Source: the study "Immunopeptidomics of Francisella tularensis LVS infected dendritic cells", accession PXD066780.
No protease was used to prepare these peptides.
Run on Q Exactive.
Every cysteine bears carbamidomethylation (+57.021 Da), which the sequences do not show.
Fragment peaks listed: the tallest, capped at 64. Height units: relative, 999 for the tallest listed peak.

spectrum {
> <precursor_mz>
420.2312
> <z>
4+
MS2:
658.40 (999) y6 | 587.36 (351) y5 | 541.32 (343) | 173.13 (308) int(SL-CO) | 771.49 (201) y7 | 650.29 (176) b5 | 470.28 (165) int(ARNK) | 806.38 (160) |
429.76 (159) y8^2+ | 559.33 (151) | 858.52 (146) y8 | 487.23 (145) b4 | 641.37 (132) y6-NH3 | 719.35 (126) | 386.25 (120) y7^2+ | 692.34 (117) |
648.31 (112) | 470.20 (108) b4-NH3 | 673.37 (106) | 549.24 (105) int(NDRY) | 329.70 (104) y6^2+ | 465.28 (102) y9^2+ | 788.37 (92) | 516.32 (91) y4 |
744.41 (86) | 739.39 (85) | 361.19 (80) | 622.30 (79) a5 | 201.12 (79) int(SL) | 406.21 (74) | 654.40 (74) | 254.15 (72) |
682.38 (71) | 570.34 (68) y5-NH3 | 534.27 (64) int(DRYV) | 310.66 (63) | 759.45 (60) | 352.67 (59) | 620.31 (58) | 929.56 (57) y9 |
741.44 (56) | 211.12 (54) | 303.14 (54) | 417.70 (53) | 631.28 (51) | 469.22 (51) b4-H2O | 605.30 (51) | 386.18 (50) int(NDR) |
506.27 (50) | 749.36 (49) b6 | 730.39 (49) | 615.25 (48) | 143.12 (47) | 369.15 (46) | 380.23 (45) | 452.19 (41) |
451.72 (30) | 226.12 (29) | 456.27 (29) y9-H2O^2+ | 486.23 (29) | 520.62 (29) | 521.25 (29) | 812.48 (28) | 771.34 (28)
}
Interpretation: TNDRYVASLAARNKV
Probability correct: 0.99
Not ruled out: nothing close
Calculated mass: 1676.8958 Da
Share of listed intensity explained: 58%
Backbone bonds with an ion: 8 of 14
Protein: Interleukin-6 receptor subunit beta (Il6st, Q00560)
Species: Mus musculus
Observed mass: 1676.896 Da
Order not shown by the fragments: T1-R4, R12-V15